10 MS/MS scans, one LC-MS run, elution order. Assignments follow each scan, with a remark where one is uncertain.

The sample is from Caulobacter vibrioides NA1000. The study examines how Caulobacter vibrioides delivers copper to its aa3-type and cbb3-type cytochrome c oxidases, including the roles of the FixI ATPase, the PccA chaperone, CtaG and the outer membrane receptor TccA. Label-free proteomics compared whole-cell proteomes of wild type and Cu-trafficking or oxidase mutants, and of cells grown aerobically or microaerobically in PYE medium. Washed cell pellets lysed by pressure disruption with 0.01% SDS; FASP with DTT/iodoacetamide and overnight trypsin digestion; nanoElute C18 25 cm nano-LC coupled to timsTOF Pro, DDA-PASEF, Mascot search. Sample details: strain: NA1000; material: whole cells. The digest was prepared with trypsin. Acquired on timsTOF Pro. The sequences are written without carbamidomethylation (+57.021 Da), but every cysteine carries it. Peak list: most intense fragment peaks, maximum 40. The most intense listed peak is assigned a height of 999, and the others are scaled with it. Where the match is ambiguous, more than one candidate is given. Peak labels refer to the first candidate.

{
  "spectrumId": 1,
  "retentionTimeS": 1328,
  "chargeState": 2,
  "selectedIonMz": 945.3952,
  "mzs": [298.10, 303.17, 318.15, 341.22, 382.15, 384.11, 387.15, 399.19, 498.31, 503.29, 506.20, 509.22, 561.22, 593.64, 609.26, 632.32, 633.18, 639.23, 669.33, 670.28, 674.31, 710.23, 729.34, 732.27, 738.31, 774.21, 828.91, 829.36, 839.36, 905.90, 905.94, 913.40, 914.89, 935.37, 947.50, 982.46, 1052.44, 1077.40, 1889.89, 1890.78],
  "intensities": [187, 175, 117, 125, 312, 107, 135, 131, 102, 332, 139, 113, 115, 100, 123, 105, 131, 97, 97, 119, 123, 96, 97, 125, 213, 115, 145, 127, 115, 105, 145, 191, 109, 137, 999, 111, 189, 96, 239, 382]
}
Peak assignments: 503.29 [y5]; 632.32 [y6]; 382.15 [b3]; 738.31 [b6]; 839.36 [b7]; 674.31 [b6-CH4SO]; 913.40 [prec-CH4SO^2]
Best candidate: AYM(ox)INETSGDCEPTSAK
Est. probability: 90%
Other possibilities: none
Elemental formula: C76H120N20O32S2
Mass error: -3.2 ppm
Protein's organism: Caulobacter vibrioides
Order taken from the database: A1-M3, I4-E6, S8-C11, P13-K17

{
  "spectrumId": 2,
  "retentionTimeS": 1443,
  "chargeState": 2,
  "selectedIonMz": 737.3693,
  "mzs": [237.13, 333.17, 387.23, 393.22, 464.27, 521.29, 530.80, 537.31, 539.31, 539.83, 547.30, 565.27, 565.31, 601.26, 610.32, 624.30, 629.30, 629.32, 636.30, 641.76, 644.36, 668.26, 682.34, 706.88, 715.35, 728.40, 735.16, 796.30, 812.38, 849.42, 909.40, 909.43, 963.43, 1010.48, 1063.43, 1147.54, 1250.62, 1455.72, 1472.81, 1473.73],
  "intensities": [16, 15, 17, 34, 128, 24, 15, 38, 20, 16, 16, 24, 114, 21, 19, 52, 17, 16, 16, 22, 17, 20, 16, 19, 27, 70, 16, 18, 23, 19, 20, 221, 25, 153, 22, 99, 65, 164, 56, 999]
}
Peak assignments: 812.38 [y8]; 909.43 [y9]; 1010.48 [y10]; 1147.54 [y11]; 464.27 [b4]; 565.31 [b5]; 565.27 [y11-H2O^2]; 547.30 [b5-H2O]; 644.36 [b6-H2O]; 1473.73 [prec]
Best candidate: INVHTPADYATSGK
Est. probability: 90%
Other possibilities: none
Elemental formula: C64H100N18O22
Mass error: -1.3 ppm
Protein's organism: Caulobacter vibrioides
Order taken from the database: I1-V3, A7-K14

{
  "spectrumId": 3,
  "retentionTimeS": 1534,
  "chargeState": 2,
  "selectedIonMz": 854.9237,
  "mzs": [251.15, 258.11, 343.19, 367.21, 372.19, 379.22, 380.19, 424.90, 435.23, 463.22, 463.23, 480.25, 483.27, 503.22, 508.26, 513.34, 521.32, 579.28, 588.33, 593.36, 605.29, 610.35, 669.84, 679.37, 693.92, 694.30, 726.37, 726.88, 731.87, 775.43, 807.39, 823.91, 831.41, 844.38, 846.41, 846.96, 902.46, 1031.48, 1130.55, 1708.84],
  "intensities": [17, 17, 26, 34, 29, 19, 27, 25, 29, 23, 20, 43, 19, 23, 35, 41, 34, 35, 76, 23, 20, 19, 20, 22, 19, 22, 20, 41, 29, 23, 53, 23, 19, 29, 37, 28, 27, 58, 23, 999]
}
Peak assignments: 588.33 [y4]; 831.41 [y6]; 902.46 [y7]; 1031.48 [y8]; 1130.55 [y9]; 669.84 [y11^2]; 726.37 [y12^2]; 258.11 [b3]; 508.26 [b5]; 579.28 [b6]; 807.39 [b8]; 480.25 [a5]; 846.41 [prec-NH3^2]; 1708.84 [prec]
Best candidate: GAELHAVEAQDHYLR
Est. probability: 99%
Other possibilities: none
Elemental formula: C74H113N23O24
Mass error: -0.0 ppm
Protein's organism: Caulobacter vibrioides
Order taken from the database: G1-E3, Q10-D11, H12-R15

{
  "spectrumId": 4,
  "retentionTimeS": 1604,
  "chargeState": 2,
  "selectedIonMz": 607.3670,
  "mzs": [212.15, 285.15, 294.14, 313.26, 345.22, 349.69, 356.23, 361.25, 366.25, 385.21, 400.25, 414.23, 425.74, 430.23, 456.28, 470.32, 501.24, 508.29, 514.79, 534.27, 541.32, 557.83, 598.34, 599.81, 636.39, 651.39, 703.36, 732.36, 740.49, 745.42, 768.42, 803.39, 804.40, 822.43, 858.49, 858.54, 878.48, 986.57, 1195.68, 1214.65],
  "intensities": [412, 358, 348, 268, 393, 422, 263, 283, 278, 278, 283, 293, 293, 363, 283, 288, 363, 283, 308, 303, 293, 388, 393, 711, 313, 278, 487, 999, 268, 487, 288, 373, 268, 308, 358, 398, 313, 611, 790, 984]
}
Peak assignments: 745.42 [y7]; 557.83 [y10^2]; 356.23 [b3]
Best candidate: VKQLEASGLIR
Est. probability: 90%
Other possibilities: none
Elemental formula: C53H96N16O16
Mass error: +0.4 ppm
Protein's organism: Caulobacter vibrioides
Order taken from the database: K2-Q3, E5-R11

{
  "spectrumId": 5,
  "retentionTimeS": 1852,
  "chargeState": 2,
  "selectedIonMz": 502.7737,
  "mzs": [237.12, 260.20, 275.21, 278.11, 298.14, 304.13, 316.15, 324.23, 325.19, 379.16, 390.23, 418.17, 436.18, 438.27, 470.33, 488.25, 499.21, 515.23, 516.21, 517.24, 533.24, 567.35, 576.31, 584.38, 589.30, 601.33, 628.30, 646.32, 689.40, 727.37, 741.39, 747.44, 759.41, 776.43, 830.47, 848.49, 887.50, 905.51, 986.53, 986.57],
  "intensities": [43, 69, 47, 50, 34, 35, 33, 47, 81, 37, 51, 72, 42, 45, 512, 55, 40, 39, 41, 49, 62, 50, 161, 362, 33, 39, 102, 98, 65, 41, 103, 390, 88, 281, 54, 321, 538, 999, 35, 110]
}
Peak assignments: 275.21 [y2]; 390.23 [y3]; 576.31 [y4]; 689.40 [y5]; 776.43 [y6]; 316.15 [b3]; 759.41 [y6-NH3]; 298.14 [b3-H2O]
Best candidate: DLSLWDKK
Est. probability: 90%
Other possibilities: none
Elemental formula: C46H73N11O14
Mass error: -1.0 ppm
Protein's organism: Caulobacter vibrioides
Order taken from the database: D1-L2
Looks chimeric with: VGTYNPLLK, charge 2, m/z 502.79; its peaks: 260.20 [y2]; 470.33 [y4]; 584.38 [y5]; 747.44 [y6]; 848.49 [y7]; 905.51 [y8]

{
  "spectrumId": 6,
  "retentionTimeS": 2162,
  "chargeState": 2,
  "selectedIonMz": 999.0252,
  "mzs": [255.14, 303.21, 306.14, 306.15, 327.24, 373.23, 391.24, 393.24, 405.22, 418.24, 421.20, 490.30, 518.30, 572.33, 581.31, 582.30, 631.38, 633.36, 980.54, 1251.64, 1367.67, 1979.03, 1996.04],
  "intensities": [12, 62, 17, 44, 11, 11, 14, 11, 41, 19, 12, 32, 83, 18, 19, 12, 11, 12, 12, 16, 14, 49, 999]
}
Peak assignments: 303.21 [y2]; 418.24 [y3]; 581.31 [y4]; 1251.64 [y11]; 306.15 [b3]; 518.30 [b5]; 631.38 [b6]; 582.30 [y10-NH3^2]; 490.30 [a5]
Best candidate: YAAIVIDANSGEVLYDKR
Est. probability: 90%
Other possibilities: none
Elemental formula: C89H141N23O29
Mass error: +4.7 ppm
Protein's organism: Caulobacter vibrioides
Order taken from the database: Y1-A3, I4-V5, A8-L14, K17-R18

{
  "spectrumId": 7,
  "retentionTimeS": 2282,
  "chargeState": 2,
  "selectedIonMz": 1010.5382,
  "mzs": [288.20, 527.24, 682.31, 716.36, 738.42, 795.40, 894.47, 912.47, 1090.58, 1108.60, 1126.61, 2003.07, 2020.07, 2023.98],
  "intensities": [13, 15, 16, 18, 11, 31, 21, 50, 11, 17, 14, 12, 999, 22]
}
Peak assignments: 288.20 [y2]; 716.36 [y6]; 912.47 [y8]; 1126.61 [y10]; 738.42 [y13^2]; 682.31 [b7]; 795.40 [b8]; 894.47 [b9]; 1108.60 [b11]; 527.24 [b6-H2O]; 1090.58 [b11-H2O]; 2020.07 [prec]
Best candidate: PSTSTAHLVTLPVPTDDLR
Est. probability: 90%
Other possibilities: none
Elemental formula: C88H146N24O30
Mass error: -0.9 ppm
Protein's organism: Caulobacter vibrioides
Order taken from the database: P1-A6, T10-L11, P12-V13, P14-D17, L18-R19

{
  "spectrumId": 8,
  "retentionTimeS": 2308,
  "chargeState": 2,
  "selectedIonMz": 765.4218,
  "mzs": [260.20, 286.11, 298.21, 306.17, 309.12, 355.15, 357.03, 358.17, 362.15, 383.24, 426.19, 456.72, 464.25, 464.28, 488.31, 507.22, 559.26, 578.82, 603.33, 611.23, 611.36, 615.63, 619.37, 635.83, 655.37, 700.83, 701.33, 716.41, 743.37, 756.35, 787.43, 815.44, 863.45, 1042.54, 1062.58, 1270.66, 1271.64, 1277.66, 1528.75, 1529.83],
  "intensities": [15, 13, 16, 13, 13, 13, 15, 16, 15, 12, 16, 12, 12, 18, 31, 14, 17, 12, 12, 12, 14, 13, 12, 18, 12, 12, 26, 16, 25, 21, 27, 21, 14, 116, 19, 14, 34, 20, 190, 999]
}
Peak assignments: 260.20 [y2]; 488.31 [y4]; 603.33 [y5]; 716.41 [y6]; 701.33 [b7]; 464.25 [b9^2]; 1042.54 [b10]; 1270.66 [b12]; 635.83 [b12^2]; 1529.83 [prec]
Best candidate: RPTTGGMILDLDLK
Est. probability: 90%
Other possibilities: none
Elemental formula: C66H116N18O21S
Mass error: +0.5 ppm
Protein's organism: Caulobacter vibrioides
Order taken from the database: R1-M7, L11-D12, L13-K14

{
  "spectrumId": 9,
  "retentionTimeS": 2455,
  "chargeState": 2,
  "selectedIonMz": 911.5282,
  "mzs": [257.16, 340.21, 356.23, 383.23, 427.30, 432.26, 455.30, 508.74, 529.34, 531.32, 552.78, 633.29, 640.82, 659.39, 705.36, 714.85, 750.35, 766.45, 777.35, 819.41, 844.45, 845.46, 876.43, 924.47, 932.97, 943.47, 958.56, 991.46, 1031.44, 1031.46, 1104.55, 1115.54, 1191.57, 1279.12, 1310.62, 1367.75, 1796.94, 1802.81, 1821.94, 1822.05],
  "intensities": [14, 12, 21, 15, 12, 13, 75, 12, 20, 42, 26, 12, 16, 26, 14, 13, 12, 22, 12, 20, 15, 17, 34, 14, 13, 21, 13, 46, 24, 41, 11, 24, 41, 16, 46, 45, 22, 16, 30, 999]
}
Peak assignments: 529.34 [y5]; 844.45 [y8]; 1367.75 [y13]; 356.23 [b4]; 455.30 [b5]; 766.45 [b8]; 427.30 [a5]; 1822.05 [prec]
Best candidate: KGVAVPDVVIPMSPLTAK
Est. probability: 90%
Other possibilities: none
Elemental formula: C83H144N20O23S
Mass error: -0.8 ppm
Protein's organism: Caulobacter vibrioides
Order taken from the database: K1-A4, P6-V8, V9-I10, P11-S13, P14-K18

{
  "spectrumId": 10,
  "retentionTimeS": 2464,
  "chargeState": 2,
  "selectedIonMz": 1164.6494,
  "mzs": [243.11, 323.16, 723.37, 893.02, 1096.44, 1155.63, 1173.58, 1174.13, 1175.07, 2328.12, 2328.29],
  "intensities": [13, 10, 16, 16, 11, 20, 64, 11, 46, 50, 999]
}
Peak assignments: 723.37 [y7]; 893.02 [y17^2]; 243.11 [b3]; 1155.63 [prec-H2O^2]; 2328.29 [prec]
Best candidate: ANGVTTPLVSIDPVKITGGVAYR
Est. probability: 60%
Other possibilities: none